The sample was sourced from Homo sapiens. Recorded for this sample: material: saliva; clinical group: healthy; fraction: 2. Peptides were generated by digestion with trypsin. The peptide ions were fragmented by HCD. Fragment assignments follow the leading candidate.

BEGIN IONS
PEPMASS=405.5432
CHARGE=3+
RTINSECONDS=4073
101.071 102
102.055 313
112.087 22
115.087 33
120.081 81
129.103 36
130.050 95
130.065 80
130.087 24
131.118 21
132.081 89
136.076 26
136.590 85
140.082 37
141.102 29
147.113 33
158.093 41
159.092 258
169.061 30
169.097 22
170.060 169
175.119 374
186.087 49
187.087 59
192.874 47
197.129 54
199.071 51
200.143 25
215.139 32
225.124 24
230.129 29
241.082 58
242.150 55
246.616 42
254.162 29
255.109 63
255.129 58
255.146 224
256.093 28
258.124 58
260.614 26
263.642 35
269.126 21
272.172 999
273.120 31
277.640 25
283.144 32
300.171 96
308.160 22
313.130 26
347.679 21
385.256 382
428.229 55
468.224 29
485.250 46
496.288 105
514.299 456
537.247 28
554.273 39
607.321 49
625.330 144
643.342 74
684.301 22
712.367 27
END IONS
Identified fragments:
175.119	y1+ +R
272.172	y2+ +P
136.590	y2++
385.256	y3+ +L
514.299	y4+ +E
643.342	y5+ +Q[Deamidated]
300.171	b2+ +WL
428.229	b3+ +Q
485.250	b4+ +G
158.093	y1-NH3+
254.162	y2-H2O+
255.146	y2-NH3+
496.288	y4-H2O+
625.330	y5-H2O+
712.367	y6-H2O+
468.224	b4-NH3+
554.273	b5-H2O+
684.301	b6-NH3+
186.087	int QG
242.150	int LQ
255.109	int QGS-H2O
273.120	int QGS
101.071	Imm-Q
102.055	Imm-E
112.087	Imm-R-NH3
159.092	Imm-W
Peptide candidates:
#1 WLQGSQ[Deamidated]ELPR, 0.99
Observed mass: 1213.608 Da
Order not shown by the fragments: W1-L2